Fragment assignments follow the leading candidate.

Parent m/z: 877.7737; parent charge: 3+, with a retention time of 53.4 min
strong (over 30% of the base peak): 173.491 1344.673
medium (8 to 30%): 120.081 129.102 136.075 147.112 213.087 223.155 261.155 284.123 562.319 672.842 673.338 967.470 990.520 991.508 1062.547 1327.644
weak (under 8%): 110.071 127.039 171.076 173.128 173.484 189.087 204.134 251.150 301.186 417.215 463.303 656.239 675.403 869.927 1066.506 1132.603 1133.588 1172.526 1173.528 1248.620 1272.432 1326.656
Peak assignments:
y1 +K: 147.112
y2 +G: 204.134
y3 +G: 261.155
y6 +TSI: 562.319
y7 +I: 675.403
y10 +NSN: 990.520
y12 +AA: 1132.603
y14 +PD: 1344.673
y14++: 672.842
y1-H2O: 129.102
y14-H2O: 1326.656
y14-NH3: 1327.644
int PDA: 284.123
Best candidate: N(+0.98)GDSGMLVNTALLPDAANSNITSIGGK (prob. 0.50); else NGDSGMLVN(+0.98)TALLPDAANSNITSIGGK (prob. 0.25); else NGDSGMLVNTALLPDAANSNITSIGGK with an M+1 precursor (prob. 0.05)
Neutral mass: 2630.299 Da

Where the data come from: The proteins had been digested by trypsin. Precursors were fragmented using HCD; instrument: Orbitrap Fusion.